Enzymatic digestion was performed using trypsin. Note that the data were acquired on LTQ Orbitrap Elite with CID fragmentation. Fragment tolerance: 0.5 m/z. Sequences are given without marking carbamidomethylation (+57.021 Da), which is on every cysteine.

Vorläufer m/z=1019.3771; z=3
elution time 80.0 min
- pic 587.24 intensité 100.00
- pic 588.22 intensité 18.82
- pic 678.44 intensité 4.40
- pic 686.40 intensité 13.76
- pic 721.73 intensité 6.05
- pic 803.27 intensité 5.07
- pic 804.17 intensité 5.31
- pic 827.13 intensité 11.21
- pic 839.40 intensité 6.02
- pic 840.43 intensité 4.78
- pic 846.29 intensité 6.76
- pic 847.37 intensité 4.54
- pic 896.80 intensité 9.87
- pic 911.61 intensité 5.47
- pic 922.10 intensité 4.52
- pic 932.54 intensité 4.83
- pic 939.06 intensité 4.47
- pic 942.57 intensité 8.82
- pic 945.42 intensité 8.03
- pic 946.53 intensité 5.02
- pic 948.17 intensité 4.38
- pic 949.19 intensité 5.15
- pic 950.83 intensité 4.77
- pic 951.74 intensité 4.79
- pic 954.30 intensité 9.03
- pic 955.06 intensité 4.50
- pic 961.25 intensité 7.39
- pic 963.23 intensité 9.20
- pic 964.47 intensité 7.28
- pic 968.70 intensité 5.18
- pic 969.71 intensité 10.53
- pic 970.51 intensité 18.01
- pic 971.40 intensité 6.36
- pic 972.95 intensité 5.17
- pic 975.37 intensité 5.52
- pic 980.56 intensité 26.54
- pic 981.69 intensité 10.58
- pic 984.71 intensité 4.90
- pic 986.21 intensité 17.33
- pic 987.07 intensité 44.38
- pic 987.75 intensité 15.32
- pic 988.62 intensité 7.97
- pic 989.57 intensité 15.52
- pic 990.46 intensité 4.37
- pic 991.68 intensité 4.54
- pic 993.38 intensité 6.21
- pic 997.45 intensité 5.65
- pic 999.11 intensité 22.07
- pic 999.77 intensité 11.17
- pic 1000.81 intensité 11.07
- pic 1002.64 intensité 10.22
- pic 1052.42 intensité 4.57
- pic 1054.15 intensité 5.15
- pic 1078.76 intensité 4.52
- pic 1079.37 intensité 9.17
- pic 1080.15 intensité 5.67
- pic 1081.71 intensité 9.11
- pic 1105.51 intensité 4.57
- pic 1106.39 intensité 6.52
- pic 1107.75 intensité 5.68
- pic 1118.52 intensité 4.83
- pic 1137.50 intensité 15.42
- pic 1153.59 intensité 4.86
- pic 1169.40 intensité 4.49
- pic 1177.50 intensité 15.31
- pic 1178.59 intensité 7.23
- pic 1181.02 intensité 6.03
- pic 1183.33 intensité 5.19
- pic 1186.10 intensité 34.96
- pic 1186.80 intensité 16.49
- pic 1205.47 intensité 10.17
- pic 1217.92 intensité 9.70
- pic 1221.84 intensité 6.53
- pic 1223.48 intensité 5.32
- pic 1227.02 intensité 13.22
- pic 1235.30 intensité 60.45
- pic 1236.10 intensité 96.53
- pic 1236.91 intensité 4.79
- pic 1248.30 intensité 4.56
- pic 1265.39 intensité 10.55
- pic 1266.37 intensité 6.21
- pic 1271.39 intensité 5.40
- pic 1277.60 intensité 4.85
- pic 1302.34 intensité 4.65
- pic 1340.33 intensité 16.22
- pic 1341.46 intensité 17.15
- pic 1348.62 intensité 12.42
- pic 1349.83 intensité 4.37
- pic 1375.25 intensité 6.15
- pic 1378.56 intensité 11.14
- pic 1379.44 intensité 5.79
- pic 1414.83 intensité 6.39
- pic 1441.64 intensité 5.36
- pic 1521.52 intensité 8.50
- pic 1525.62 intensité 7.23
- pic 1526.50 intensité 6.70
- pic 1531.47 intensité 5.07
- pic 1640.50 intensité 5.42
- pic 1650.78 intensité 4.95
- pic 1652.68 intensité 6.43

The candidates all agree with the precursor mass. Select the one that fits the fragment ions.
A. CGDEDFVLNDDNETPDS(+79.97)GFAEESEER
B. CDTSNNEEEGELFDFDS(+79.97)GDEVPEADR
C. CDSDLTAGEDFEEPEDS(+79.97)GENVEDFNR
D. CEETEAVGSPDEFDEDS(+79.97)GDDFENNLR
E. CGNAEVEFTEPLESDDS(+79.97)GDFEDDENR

B, that is, CDTSNNEEEGELFDFDS(+79.97)GDEVPEADR.

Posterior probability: 99%
Ion assignments: 587.24 [y5]; 1235.30 [b22-H3PO4++ or b21++]; 987.07 [prec-H3PO4+++]; 1186.10 [b20++]; 980.56 [y17-H2O++]; 588.22 [y5 isotope]; 970.51 [y9-NH3]; 1186.80 [b21-H3PO4++]; 989.57 [y17++]; 686.40 [y6]; 1348.62 [b23++]; 1378.56 [b12]; 1265.39 [b11]; 896.80 [y15++]; 1079.37 [b9]; 1525.62 [b13]; 1526.50 [b13 isotope]; 971.40 [y9-NH3 isotope]; 1266.37 [b11 isotope]; 1379.44 [b12 isotope]; 1640.50 [b14]; 1054.15 [y18++]; 803.27 [b7-H2O]; 1531.47 [y13]